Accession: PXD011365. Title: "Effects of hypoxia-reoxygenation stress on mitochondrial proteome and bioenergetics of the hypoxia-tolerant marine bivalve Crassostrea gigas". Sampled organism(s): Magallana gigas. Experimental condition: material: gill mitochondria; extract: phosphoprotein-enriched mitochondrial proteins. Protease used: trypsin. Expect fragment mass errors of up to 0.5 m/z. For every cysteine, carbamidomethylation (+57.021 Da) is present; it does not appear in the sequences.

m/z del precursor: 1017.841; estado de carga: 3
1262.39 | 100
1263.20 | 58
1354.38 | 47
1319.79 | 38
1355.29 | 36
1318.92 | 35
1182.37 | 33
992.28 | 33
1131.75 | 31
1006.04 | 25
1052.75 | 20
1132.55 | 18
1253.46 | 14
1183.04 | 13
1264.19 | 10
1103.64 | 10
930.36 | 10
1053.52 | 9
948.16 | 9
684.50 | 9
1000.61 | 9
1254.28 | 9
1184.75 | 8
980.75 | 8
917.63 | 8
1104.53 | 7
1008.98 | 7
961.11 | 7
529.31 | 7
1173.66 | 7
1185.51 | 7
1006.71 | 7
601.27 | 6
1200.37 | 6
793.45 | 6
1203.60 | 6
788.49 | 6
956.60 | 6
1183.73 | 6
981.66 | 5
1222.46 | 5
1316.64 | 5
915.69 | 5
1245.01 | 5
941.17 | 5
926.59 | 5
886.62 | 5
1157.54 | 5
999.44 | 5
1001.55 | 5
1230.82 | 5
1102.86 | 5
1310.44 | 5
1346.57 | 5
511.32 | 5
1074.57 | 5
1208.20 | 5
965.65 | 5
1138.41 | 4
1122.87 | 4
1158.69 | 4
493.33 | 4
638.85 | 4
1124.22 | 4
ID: SSGIAICTGTGSTSWFYHINNLPQQAIK
Confidence: 0.99
PTMs: only the fixed ones; Calculated mass: 3050.4920 Da; Matched intensity: 41%; Cleavages seen: 9 of 27; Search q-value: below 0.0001; From protein: NAD(+) kinase (CGI_10011101, K1QXJ1); Species: Magallana gigas; Measured neutral mass: 3050.501 Da
Annotation:
mz,ion
511.32,b(6)-H2O
529.31,b(6)
684.50,y(6)
886.62,y(14)^2+
930.36,b(10)-H2O or y(15)^2+
980.75,y(16)^2+
1052.75,y(18)^2+
1074.57,b(12)-H2O
1131.75,y(20)^2+
1182.37,y(21)^2+
1184.75,b(22)^2+
1253.46,y(22)-H2O^2+ or y(22)-NH3^2+
1262.39,y(22)^2+
1318.92,y(23)^2+
1354.38,y(24)^2+